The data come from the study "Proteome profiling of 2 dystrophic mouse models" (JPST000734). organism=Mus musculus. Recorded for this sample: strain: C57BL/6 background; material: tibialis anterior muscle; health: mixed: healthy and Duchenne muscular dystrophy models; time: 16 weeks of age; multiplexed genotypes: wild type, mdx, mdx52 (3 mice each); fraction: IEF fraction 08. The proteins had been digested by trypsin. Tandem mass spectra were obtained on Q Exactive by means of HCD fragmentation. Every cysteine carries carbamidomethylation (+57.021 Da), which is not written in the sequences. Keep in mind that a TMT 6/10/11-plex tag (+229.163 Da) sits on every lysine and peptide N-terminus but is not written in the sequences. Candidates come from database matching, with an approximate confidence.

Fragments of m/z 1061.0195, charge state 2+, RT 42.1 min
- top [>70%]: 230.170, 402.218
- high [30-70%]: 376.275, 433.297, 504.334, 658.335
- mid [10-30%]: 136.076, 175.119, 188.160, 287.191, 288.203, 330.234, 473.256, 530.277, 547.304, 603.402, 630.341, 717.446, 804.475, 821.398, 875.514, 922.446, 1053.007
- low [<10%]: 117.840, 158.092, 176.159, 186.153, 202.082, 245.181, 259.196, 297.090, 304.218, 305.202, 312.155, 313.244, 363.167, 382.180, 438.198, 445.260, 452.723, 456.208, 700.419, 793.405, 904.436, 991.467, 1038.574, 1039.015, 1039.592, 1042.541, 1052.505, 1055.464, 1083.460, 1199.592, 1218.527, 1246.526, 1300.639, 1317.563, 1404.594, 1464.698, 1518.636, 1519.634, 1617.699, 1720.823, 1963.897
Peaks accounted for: no assignments
Shortlist: unknown
Observed mass: 2120.024 Da